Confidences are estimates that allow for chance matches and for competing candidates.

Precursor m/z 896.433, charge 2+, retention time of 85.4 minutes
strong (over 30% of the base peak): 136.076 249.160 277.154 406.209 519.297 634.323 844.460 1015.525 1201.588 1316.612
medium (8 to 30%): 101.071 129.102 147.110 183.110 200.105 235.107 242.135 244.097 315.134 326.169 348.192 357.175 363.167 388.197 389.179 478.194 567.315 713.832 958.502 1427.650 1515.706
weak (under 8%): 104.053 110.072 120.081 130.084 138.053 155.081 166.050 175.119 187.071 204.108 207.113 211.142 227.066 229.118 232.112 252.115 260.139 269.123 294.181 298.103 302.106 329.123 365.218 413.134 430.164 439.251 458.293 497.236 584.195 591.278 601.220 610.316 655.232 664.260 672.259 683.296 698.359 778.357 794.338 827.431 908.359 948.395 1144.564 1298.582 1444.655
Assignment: IYAQDGEGNPIDIQMK (near certain)
Mods: none
Molecular formula: C77H122N20O27S
Cleavages seen: 12 of 15
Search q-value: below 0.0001
Precursor neutral mass: 1790.851 Da
Order not shown by the fragments: I1-Y2, P10-I11, Q14-M15
Annotation:
844.460 → y7
249.160 → a2
277.154 → b2
136.076 → Y immonium
1015.525 → y9
634.323 → y5
1316.612 → y12
519.297 → y4
1201.588 → y11
406.209 → y3
326.169 → internal PID
147.110 → y1
348.192 → b3
101.071 → Q immonium
1515.706 → y14
129.102 → y1-H2O
567.315 → internal PIDIQ
1427.650 → y13-NH3
958.502 → y8
357.175 → internal DIQ
713.832 → y13-H2O^2+
363.167 → internal YAQ
235.107 → internal YA
478.194 → internal YAQD
439.251 → internal PIDI
187.071 → internal GE
1144.564 → y10
207.113 → internal YA-CO
130.084 → y1-NH3
948.395 → b9
591.278 → b5
827.431 → y7-NH3
229.118 → internal ID
211.142 → internal PI
104.053 → M immonium
269.123 → internal GNP

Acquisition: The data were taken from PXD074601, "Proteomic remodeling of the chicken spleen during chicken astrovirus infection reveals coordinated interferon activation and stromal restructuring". The sample was sourced from Gallus gallus. Sample details: strain: specific-pathogen-free White Leghorn; material: spleen; time: 4 days post-infection. Enzyme: trypsin. The instrument used was Q Exactive.